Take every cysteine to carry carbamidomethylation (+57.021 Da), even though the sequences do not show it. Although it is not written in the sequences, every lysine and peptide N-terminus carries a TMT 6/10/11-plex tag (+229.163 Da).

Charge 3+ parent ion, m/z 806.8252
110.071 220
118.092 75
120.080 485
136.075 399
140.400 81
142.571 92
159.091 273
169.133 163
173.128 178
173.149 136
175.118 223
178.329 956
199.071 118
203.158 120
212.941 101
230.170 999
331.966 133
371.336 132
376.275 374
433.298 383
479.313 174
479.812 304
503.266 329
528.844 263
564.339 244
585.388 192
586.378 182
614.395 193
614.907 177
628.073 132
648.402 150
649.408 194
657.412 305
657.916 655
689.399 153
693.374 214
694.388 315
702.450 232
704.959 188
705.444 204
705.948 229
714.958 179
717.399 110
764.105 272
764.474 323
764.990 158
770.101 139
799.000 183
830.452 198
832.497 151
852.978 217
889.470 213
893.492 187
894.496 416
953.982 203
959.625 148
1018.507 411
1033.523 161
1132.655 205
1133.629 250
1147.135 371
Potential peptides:
1. EKIQVLGSLVSLEMGK [firm, 99%]
Formula: C100[13C]12H195N22[15N]3O30S
Calculated monoisotopic mass: 2417.4536 Da
Precursor error: +0.1 ppm
Share of listed intensity explained: 27%
Taxon: Homo sapiens
Residues whose order the peaks leave open: E1-Q4, G7-S8, L9-V10, S11-L12
Explained peaks:
- y1 +K, 376.28
- y2 +G, 433.30
- y3 +M, 564.34
- y4 +E, 693.37
- y6 +SL, 893.49
- b4 2+, 479.31
- b5 2+ +V, 528.84
- b6 2+ +L, 585.39
- b8 2+ +GS, 657.41
- b8-H2O 2+, 648.40
- b9-H2O 2+, 704.96
- b9-NH3 2+, 705.44
- intact tag, 230.17
- b9-NH3 2+ iso1, 705.95

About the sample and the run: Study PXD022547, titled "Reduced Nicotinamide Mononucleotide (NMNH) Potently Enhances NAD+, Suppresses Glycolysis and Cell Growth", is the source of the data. The sample was obtained from Homo sapiens. Experimental condition: material: cultured cells. Protein cleavage by trypsin. The mass spectrometer used was Orbitrap Fusion Lumos, with HCD as the fragmentation method.